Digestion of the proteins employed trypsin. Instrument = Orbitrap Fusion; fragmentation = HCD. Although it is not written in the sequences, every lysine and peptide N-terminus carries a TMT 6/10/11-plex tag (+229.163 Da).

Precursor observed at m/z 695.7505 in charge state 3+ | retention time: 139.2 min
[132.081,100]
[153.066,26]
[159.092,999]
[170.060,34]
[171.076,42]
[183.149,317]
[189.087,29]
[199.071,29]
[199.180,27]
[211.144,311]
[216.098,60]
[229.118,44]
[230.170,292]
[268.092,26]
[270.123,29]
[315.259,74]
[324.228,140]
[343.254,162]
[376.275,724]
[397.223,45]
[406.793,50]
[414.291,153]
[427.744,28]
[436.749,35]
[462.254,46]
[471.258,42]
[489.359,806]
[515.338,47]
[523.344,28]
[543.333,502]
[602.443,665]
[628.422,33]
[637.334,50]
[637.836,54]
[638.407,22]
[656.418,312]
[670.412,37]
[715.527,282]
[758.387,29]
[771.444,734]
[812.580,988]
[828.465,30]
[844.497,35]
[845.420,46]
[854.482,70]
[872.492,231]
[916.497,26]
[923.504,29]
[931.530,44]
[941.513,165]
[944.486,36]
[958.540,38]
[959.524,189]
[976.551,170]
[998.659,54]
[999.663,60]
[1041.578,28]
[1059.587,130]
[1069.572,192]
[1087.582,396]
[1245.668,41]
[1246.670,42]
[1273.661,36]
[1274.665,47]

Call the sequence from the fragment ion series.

Neutral mass 2084.230 Da (precursor m/z 695.7505, 3+).

Reading from the C-terminal end, the y series starts at water plus a proton (19.018):
y1 376.275: +357.257 = K(+229.16)
y2 489.359: +113.084 = L/I
y3 602.443: +113.084 = L/I
y4 715.527: +113.084 = L/I
y5 812.580: +97.053 = P
y6 998.659: +186.079 = W
MH+ minus the last y ion: 1086.58 = a gap, not read here

b ions in order from the N-terminus, measured from a proton (1.007):
b1 343.254: +342.247 = L/I with the terminal +229.16
b2 414.291: +71.037 = A
b3 543.333: +129.042 = E
b4 656.418: +113.085 = L/I
b5 771.444: +115.026 = D
b6 872.492: +101.048 = T
b7 959.524: +87.032 = S
b8 1087.582: +128.058 = Q
b9 1273.661: +186.079 = W

The peptide assignment is IAELDTSQWPLLLK, for which the calculated mass is 2084.229 Da. Note that the steps do not separate L from I.

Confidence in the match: 0.99
Fragment ions:
y1: 376.275
y2: 489.359
y3: 602.443
y4: 715.527
y5: 812.580
y5++: 406.793
y6: 998.659
b1: 343.254
b2: 414.291
b3: 543.333
b4: 656.418
b5: 771.444
b6: 872.492
b7: 959.524
b8: 1087.582
b9: 1273.661
b4-H2O: 638.407
b6-H2O: 854.482
b7-H2O: 941.513
b8-H2O: 1069.572
a1: 315.259
a3: 515.338
a4: 628.422
a6: 844.497
a7: 931.530
a8: 1059.587
a9: 1245.668
internal TS-H2O: 171.076
internal PL-CO: 183.149
internal TS: 189.087
internal PL: 211.144
internal SQ: 216.098
internal LD: 229.118
internal PLL: 324.228
internal WPL: 397.223
imm. W: 159.092
intact tag: 230.170
y6 13C: 999.663
a9 13C: 1246.670
b9 13C: 1274.665